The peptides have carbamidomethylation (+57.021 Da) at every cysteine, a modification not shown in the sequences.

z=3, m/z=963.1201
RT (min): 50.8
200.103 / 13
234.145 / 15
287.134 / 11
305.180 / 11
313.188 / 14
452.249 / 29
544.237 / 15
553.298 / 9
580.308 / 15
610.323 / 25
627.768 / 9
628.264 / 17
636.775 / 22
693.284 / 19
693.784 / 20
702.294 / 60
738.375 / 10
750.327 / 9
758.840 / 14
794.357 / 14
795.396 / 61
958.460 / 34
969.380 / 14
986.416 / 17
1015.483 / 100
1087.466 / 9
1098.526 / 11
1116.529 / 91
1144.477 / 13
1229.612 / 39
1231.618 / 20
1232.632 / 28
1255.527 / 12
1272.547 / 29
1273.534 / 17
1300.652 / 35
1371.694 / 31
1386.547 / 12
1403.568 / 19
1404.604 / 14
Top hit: QAIDSDNNQTGQMLAALTGYGQGTFASK
Confidence: confident
Modifications: none
Elemental formula: C121H191N35O45S
Theoretical neutral mass: 2886.3454 Da
Error: -2.4 ppm
Bonds covered: 20 of 27
Precursor neutral mass: 2886.338 Da
Stretches of unproven order: Q1-A2, D4-Q9, S27-K28
Peak assignments:
200.103 / 13 b(2)+
234.145 / 15 y(2)+
287.134 / 11 int QTG
305.180 / 11 y(3)+
313.188 / 14 b(3)+
452.249 / 29 y(4)+
544.237 / 15 unassigned
553.298 / 9 y(5)+
580.308 / 15 unassigned
610.323 / 25 y(6)+
627.768 / 9 unassigned
628.264 / 17 unassigned
636.775 / 22 unassigned
693.284 / 19 unassigned
693.784 / 20 unassigned
702.294 / 60 unassigned
738.375 / 10 y(7)+
750.327 / 9 unassigned
758.840 / 14 unassigned
794.357 / 14 unassigned
795.396 / 61 y(8)+
958.460 / 34 y(9)+
969.380 / 14 b(9)-NH3+
986.416 / 17 b(9)+
1015.483 / 100 y(10)+
1087.466 / 9 b(10)+
1098.526 / 11 y(11)-H2O+
1116.529 / 91 y(11)+
1144.477 / 13 b(11)+
1229.612 / 39 y(12)+
1231.618 / 20 unassigned
1232.632 / 28 unassigned
1255.527 / 12 b(12)-NH3+
1272.547 / 29 b(12)+
1273.534 / 17 unassigned
1300.652 / 35 y(13)+
1371.694 / 31 y(14)+
1386.547 / 12 b(13)-NH3+
1403.568 / 19 b(13)+
1404.604 / 14 unassigned

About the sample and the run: For digestion, trypsin was used. Setup: LTQ Orbitrap Elite, HCD.